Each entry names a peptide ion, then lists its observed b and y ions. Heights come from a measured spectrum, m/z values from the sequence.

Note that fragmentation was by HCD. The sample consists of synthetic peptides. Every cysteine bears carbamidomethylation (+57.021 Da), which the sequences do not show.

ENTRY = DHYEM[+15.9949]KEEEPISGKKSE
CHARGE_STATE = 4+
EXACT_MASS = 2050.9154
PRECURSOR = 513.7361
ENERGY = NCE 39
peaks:
148.060=150 [y1] 253.093=1000 [b2] 274.656=50 [y5 2+] 318.172=160 [y6 2+] 363.187=410 [y3] 374.714=20 [y7 2+] 416.156=270 [b3] 423.240=160 [y8 2+] 475.190=100 [b7 2+] 491.282=90 [y4]
539.711=200 [b8 2+] 545.199=250 [b4] 548.304=240 [y5] 604.232=330 [b9 2+] 635.336=870 [y6] 652.759=90 [b10 2+] 692.234=210 [b5] 748.420=90 [y7] 820.329=30 [b6] 845.473=90 [y8]

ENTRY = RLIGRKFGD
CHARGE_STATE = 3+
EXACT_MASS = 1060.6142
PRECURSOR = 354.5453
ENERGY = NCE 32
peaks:
134.045=1000 [y1] 191.066=250 [y2] 270.192=810 [b2] 298.703=580 [b5 2+] 362.751=790 [b6 2+] 436.285=150 [b7 2+] 440.298=120 [b4] 464.796=310 [b8 2+] 466.230=80 [y4] 679.352=260 [y6]
792.436=110 [y7] 905.520=70 [y8]

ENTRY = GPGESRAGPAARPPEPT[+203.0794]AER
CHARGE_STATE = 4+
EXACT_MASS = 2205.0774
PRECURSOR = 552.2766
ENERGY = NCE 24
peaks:
155.081=100 [b2] 212.103=20 [b3] 341.146=30 [b4] 356.672=20 [b8 2+] 477.576=10 [b15 3+] 498.923=40 [y12 3+] 622.654=190 [y16 3+] 663.836=30 [y10 2+] 665.668=80 [y17 3+] 684.675=1000 [y18 3+]
699.355=20 [y11 2+] 712.337=20 [b8] 715.860=10 [b15 2+] 747.881=30 [y12 2+] 776.378=10 [y5]

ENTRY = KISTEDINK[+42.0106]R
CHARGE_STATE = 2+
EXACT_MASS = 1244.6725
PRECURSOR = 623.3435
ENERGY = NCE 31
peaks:
175.119=40 [y1] 242.186=100 [b2] 329.218=30 [b3] 345.224=10 [y2] 459.267=50 [y3] 559.309=20 [b5] 572.352=150 [y4] 674.336=30 [b6] 687.378=130 [y5] 816.421=100 [y6]
917.469=150 [y7] 1004.501=1000 [y8] 1117.585=270 [y9]

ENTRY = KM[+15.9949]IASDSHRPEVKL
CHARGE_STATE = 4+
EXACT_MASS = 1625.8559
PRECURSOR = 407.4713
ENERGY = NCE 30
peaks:
132.102=150 [y1] 195.114=50 [b3 2+] 230.633=30 [b4 2+] 260.197=190 [y2] 274.149=30 [b5 2+] 276.138=110 [b2] 293.184=60 [y5 2+] 293.512=180 [y7 3+] 322.522=1000 [y8 3+] 348.175=40 [b9 3+]
359.265=90 [y3] 360.865=110 [y9 3+] 371.235=130 [y6 2+] 389.222=550 [b3] 389.875=170 [y10 3+] 413.554=80 [y11 3+] 423.540=30 [b11 3+] 439.764=390 [y7 2+] 451.249=50 [y12 3+] 456.563=30 [b12 3+]
460.259=230 [b4] 483.280=440 [y8 2+] 499.261=90 [b13 3+] 500.261=80 [y13 3+] 521.759=20 [b9 2+] 540.793=270 [y9 2+] 547.291=50 [b5] 584.309=340 [y10 2+] 619.828=260 [y11 2+] 634.806=60 [b11 2+]
662.318=130 [b6] 684.340=50 [b12 2+] 741.462=20 [y6]

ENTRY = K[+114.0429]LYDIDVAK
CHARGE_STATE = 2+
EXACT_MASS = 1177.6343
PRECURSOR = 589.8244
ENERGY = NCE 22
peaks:
147.113=90 [y1] 218.150=130 [y2] 317.218=140 [y3] 356.229=360 [b2] 432.245=80 [y4] 519.293=140 [b3] 545.329=140 [y5] 634.320=80 [b4] 660.356=180 [y6] 747.404=60 [b5]
823.420=1000 [y7] 862.430=120 [b6] 936.504=140 [y8] 961.499=120 [b7] 1032.536=110 [b8]

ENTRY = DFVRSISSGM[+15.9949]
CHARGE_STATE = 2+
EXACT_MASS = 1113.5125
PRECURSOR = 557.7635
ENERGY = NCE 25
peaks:
166.053=610 [y1] 223.075=680 [y2] 263.103=230 [b2] 310.107=400 [y3] 362.171=70 [b3] 397.139=710 [y4] 426.716=120 [y8 2+] 518.272=170 [b4] 597.255=90 [y6] 605.304=120 [b5]
718.388=1000 [b6] 753.356=190 [y7] 805.420=450 [b7] 852.424=430 [y8] 892.452=430 [b8] 949.474=550 [b9]

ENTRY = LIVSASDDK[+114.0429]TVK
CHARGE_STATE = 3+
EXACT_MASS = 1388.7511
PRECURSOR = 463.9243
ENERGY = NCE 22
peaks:
147.113=40 [y1] 227.175=250 [b2] 246.181=10 [y2] 326.244=20 [b3] 347.229=20 [y3] 410.214=10 [y6 2+] 453.730=50 [y7 2+] 489.249=130 [y8 2+] 532.765=280 [y9 2+] 582.299=1000 [y10 2+]
589.367=30 [y4] 638.841=120 [y11 2+] 704.394=30 [y5] 819.421=40 [y6] 906.453=90 [y7] 977.490=80 [y8] 1064.522=70 [y9]